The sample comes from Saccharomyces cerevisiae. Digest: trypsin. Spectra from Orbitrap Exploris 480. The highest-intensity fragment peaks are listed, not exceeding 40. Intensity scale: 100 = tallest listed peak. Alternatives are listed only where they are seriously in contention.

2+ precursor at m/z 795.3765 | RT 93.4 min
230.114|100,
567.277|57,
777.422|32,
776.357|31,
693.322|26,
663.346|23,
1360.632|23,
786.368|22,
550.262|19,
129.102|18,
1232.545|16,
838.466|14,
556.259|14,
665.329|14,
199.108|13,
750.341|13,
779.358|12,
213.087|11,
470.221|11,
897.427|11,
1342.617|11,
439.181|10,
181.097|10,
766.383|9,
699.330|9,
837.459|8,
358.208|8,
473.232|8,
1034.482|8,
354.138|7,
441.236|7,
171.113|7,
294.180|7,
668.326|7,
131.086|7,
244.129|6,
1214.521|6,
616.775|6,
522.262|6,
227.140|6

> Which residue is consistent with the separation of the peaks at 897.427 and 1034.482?
The distance between the peaks is 137.055, which fits the residue mass of histidine (H), 137.059.

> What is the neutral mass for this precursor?
1588.738 Da, from (m/z − 1.00728) × 2.

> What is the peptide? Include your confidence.
* PTLEDHTPPEDKPN [high]

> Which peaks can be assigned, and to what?
- a2, 171.11
- b2-H2O, 181.10
- b2, 199.11
- y2-NH3, 213.09
- y2, 230.11
- internal DK, 244.13
- b3-H2O, 294.18
- internal DHT, 354.14
- y3, 358.21
- internal PPED, 439.18
- b4, 441.24
- internal PEDK, 470.22
- y4, 473.23
- b10-H2O²⁺, 550.26
- b5, 556.26
- internal PPEDK, 567.28
- b11²⁺, 616.78
- a6, 665.33
- b6, 693.32
- y6, 699.33
- b7-H2O, 776.36
- y7-NH3, 779.36
- parent-H2O²⁺, 786.37
- y8, 897.43
- y9, 1034.48
- b11-H2O, 1214.52
- b11, 1232.55
- b12-H2O, 1342.62
- b12, 1360.63

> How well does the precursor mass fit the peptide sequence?
The calculated value is m/z 795.3757, and the resulting error is +1.0 ppm.